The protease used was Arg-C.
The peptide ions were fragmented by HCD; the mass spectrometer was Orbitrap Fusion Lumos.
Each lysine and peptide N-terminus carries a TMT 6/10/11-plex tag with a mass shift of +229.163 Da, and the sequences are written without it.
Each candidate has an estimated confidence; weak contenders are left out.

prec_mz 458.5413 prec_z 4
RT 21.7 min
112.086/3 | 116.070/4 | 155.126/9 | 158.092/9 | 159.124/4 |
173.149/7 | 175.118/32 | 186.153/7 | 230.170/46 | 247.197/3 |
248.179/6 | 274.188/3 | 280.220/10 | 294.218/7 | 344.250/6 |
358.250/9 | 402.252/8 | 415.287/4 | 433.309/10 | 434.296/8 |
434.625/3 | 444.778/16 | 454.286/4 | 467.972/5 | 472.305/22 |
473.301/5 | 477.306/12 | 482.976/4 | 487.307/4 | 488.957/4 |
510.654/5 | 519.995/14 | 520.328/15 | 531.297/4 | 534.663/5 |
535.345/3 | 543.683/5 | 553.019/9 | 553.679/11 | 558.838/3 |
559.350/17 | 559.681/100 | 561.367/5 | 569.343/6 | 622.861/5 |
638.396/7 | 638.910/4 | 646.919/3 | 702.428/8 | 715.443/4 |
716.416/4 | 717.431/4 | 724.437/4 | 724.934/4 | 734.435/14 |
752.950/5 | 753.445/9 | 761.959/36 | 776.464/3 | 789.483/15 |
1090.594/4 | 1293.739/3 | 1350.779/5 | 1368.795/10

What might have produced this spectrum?
KQLDKEQVR [confident]

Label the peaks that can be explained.
112.086 is imm(R-17); 158.092 is y1-17; 175.118 is y1; 230.170 is tag ion; 274.188 is y2; 294.218 is b1^2+; 358.250 is b2^2+; 402.252 is y3; 434.296 is b5^3+; 444.778 is y5^2+; 454.286 is prec-17^4+; 472.305 is b4^2+; 477.306 is b6^3+; 519.995 is b7^3+; 520.328 is b7^3+ isotope; 531.297 is y4; 553.019 is b8^3+; 558.838 is y7^2+; 622.861 is y8^2+; 715.443 is b6^2+

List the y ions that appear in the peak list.
y1, y2, y3, y4, y5, y7 and y8.

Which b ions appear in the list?
b1, b2, b4, b5, b6, b7 and b8.

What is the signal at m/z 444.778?
mz=444.778; ion=y5^2+; description=the last 5 residues (KEQVR), charge 2+